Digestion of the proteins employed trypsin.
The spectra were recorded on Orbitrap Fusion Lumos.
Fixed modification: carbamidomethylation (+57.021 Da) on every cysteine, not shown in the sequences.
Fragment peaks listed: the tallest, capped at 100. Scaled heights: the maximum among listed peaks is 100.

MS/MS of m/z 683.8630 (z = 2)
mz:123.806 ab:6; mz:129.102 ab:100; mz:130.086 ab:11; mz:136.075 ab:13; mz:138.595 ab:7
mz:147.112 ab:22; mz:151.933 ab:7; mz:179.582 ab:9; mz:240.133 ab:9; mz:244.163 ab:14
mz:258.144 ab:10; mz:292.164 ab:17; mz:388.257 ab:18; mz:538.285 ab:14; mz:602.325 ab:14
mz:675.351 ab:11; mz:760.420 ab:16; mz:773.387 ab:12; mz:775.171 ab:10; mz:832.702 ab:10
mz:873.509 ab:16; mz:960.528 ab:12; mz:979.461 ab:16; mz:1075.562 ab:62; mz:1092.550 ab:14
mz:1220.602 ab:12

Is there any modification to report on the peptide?
No reportable modification.

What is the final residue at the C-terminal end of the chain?
K, that is, lysine.

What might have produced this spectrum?
  YKDSLKEDIQK (0.99)

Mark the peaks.
129.102 (y1-H2O) | 130.086 (y1-NH3) | 136.075 (Y immonium) | 147.112 (y1) | 258.144 (y2-NH3) | 292.164 (b2) | 388.257 (y3) | 538.285 (y9 2+) | 602.325 (y10 2+) | 675.351 (precursor-NH3 2+) | 760.420 (y6) | 873.509 (y7) | 960.528 (y8) | 979.461 (b8) | 1075.562 (y9) | 1092.550 (b9) | 1220.602 (b10)